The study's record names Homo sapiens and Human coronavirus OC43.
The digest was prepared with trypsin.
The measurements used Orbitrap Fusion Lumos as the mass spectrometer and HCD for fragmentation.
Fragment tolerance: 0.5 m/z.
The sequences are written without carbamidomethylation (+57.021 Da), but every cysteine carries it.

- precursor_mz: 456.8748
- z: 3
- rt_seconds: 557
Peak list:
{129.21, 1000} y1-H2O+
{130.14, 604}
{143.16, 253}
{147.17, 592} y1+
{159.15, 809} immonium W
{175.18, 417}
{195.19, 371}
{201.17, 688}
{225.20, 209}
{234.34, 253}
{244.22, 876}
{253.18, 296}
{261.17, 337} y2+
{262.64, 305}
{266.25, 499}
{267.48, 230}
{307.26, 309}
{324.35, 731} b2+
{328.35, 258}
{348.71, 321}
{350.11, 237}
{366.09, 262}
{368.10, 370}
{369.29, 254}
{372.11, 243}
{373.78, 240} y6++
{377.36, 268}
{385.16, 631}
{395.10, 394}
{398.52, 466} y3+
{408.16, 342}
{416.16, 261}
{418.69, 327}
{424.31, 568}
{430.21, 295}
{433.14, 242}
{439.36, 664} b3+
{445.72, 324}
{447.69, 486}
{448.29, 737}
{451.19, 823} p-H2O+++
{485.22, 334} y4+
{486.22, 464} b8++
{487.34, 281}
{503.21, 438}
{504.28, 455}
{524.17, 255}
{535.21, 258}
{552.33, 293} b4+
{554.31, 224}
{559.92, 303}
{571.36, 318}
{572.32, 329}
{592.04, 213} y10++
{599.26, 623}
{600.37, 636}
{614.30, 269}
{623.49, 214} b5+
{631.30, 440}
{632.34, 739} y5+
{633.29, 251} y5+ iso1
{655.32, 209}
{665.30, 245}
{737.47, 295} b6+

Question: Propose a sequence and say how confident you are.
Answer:
1. WHDIANM[+15.9949]SHNK | 0.99

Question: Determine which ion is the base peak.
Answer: The signal at m/z 129.21 corresponds to y1-H2O+, namely the last residue (K), charge 1+ after loss of water.

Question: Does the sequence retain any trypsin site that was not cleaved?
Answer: None present.